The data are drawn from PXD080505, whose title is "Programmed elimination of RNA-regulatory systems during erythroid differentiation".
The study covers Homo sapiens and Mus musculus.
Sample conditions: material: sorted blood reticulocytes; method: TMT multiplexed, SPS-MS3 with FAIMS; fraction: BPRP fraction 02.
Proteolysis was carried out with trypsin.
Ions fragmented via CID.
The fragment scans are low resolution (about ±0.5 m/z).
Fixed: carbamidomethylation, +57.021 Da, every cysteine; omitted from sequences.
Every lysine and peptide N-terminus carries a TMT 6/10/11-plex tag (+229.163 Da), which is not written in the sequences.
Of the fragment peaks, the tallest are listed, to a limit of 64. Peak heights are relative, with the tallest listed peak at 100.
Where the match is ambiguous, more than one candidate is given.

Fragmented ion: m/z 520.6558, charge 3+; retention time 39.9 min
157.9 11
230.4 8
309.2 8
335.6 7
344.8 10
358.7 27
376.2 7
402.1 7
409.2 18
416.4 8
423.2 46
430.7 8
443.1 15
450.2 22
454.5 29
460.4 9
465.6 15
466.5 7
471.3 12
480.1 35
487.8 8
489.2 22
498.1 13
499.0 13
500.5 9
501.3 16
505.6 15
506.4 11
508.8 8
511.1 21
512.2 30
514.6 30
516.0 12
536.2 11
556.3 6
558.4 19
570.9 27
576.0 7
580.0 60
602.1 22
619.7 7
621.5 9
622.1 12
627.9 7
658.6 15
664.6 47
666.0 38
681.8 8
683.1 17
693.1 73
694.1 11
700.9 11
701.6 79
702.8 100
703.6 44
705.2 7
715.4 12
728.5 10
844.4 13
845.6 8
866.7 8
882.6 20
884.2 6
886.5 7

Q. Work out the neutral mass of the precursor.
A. Evaluating 3 × (m/z − 1.00728) gives 1558.946 Da.

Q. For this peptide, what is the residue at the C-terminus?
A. R = arginine.

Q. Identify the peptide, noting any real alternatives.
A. KEELLSLGGR
Probability correct: 98%
Alternatives: none found

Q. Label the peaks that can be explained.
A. 358.7 is y7++ or b2++; 402.1 is y4; 423.2 is y8++ or b3++; 480.1 is b4++; 489.2 is y5; 514.6 is p-H2O+++; 536.2 is b5++; 570.9 is b6-H2O++; 580.0 is b6++; 664.6 is b8++; 693.1 is b9++; 715.4 is y7; 844.4 is y8